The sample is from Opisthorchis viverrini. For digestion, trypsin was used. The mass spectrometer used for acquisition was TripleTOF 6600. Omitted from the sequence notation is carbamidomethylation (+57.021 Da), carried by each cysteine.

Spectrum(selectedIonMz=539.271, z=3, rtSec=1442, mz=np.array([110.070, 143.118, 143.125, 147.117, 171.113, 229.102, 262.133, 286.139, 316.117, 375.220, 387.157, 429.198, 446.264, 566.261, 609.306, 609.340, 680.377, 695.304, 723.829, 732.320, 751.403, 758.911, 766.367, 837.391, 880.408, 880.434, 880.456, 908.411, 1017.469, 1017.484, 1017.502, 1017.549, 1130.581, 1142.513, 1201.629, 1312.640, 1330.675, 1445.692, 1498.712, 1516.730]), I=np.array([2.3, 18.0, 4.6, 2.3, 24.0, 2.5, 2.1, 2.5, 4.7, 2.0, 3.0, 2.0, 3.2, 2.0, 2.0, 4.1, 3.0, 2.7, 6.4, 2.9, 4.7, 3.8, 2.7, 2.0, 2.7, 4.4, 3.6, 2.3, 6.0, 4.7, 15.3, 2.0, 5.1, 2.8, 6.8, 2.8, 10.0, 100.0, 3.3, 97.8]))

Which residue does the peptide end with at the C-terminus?
K = lysine.

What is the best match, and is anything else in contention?
* VADEAIHEAAYALDK: 99%

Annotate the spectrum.
110.070 [H immonium], 143.118 [a2], 171.113 [b2], 286.139 [b3], 316.117 [internal ADE], 375.220 [y3], 429.198 [internal DEAI], 446.264 [y4], 751.403 [y7], 880.434 [y8], 1017.502 [y9], 1130.581 [y10], 1201.629 [y11], 1312.640 [y12-18], 1330.675 [y12], 1445.692 [y13], 1498.712 [y14-18], 1516.730 [y14]